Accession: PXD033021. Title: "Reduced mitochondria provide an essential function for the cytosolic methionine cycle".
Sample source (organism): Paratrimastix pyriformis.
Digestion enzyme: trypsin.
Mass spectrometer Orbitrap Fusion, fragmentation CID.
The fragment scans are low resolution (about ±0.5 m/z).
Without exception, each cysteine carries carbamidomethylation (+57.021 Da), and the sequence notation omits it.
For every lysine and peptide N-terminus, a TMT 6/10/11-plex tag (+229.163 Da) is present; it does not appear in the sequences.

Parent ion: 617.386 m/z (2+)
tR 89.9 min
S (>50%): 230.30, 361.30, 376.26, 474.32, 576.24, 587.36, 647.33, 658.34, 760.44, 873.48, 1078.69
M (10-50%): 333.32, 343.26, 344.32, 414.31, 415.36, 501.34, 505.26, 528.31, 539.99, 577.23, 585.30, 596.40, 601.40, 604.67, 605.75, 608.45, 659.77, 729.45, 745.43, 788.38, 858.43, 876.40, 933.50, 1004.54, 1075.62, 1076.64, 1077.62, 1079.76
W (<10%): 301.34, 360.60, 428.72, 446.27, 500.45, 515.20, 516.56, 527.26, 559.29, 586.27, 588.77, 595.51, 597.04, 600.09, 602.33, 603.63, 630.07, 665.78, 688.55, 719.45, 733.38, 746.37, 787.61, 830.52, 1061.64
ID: MLLAAEK
Estimated probability: 0.99
Calculated mass: 1232.7568 Da
Share of listed intensity explained: 52%
Organism: Paratrimastix pyriformis
Residues the ladder does not order: none
Annotated peaks:
647.33	y4
587.36	b3
760.44	y5
873.48	y6
474.32	b2
576.24	y3
376.26	y1
361.30	b1
658.34	b4
858.43	b6
608.45	precursor-H2O 2+
505.26	y2
729.45	b5
333.32	a1
577.23	y3 isotope
446.27	a2
559.29	a3 or y3-NH3
830.52	a6